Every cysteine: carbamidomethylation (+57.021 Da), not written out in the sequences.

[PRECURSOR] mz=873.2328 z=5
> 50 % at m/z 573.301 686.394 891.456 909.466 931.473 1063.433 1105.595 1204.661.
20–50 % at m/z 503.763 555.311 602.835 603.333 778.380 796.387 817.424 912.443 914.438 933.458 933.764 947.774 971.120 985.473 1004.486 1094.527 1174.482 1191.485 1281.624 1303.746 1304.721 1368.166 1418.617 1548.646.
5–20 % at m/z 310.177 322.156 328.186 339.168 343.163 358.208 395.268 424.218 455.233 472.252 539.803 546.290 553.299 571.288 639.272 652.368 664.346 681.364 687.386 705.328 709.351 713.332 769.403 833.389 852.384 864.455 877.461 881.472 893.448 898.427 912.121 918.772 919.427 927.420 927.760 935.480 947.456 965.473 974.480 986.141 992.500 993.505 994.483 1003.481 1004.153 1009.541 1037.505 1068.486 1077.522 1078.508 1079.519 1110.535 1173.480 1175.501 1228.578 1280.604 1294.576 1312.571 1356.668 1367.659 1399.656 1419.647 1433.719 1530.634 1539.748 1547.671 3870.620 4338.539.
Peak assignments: none
Top hit: not identified

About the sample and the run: The sample analysed here came from Homo sapiens. TAP elution with HCl, SDS-PAGE, 4 gel slices per lane, in-gel trypsin digestion, StageTip desalting, Dionex nanoUPLC C18 coupled to Q Exactive, data-dependent HCD acquisition. The spectra were recorded on Q Exactive.